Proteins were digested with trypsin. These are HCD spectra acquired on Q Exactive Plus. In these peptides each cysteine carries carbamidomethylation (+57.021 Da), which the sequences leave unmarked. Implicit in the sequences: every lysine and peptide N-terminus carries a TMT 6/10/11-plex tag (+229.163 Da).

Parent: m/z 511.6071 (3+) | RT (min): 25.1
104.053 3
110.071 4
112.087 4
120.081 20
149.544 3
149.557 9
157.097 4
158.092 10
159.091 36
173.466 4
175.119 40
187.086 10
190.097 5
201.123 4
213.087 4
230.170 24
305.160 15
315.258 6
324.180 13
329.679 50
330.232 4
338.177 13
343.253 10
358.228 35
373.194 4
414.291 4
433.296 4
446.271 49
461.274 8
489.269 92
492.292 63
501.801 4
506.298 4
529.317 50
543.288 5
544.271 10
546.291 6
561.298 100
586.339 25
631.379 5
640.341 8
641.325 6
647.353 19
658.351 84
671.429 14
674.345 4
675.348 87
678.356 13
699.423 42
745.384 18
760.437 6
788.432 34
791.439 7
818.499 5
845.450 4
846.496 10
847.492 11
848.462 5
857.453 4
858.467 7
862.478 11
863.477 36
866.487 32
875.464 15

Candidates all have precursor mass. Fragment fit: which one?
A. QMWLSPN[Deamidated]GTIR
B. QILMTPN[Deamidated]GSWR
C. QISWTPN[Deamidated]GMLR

(A)

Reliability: confident, 98%
Explained peaks: 175.119 is y1; 446.271 is y4; 561.298 is y5; 658.351 is y6; 329.679 is y6²⁺; 745.384 is y7; 373.194 is y7²⁺; 858.467 is y8; 358.228 is b1; 489.269 is b2; 675.348 is b3; 788.432 is b4; 875.464 is b5; 158.092 is y1-NH3; 543.288 is y5-H2O; 544.271 is y5-NH3; 640.341 is y6-H2O; 641.325 is y6-NH3; 857.453 is b5-H2O; 330.232 is a1; 461.274 is a2; 647.353 is a3; 760.437 is a4; 201.123 is internal-LS; 213.087 is internal-PN[Deamidated]; 104.053 is immonium M; 112.087 is immonium R-NH3; 159.091 is immonium W; 230.170 is whole tag